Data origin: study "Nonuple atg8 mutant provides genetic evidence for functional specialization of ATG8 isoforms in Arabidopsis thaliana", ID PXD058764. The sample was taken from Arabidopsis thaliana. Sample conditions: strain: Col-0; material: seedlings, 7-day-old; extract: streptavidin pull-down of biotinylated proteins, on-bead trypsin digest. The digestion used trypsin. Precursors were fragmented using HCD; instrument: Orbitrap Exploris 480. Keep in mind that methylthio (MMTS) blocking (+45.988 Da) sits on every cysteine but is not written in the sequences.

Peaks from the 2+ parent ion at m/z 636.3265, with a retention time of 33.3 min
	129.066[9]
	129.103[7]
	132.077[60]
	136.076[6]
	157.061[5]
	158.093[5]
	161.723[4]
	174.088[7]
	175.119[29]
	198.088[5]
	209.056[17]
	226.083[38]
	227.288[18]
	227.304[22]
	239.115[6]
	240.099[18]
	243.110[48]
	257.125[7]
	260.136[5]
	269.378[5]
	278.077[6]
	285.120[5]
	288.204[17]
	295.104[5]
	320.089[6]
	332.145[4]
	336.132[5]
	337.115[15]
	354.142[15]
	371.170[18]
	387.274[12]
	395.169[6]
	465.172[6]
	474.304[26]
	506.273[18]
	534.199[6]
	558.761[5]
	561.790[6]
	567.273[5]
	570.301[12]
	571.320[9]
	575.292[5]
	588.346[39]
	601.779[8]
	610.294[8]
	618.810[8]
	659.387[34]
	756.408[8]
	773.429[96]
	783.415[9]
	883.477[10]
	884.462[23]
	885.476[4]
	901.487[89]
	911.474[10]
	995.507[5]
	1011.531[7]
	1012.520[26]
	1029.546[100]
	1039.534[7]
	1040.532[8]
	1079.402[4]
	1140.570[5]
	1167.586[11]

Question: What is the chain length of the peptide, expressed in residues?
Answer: A total of 11 residues.

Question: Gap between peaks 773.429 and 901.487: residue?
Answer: Observed difference: 128.058. Matching residue: glutamine (Q). Residue mass: 128.059.

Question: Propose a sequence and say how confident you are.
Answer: NQQQNANSVLR
Reliability: secure, 99%
Also possible: nothing close

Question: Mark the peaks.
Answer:
* 175.119 = y1
* 288.204 = y2
* 387.274 = y3
* 474.304 = y4
* 588.346 = y5
* 659.387 = y6
* 773.429 = y7
* 901.487 = y8
* 1029.546 = y9
* 243.110 = b2
* 371.170 = b3
* 158.093 = y1-NH3
* 571.320 = y5-NH3
* 756.408 = y7-NH3
* 883.477 = y8-H2O
* 884.462 = y8-NH3
* 1011.531 = y9-H2O
* 1012.520 = y9-NH3
* 506.273 = y9-H2O^2
* 1140.570 = y10-NH3
* 570.301 = y10-H2O^2
* 226.083 = b2-NH3
* 354.142 = b3-NH3
* 257.125 = int(QQ)

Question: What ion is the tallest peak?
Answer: m/z 1029.546 is assigned as y9, that is, the last 9 residues (QQNANSVLR), charge 1+.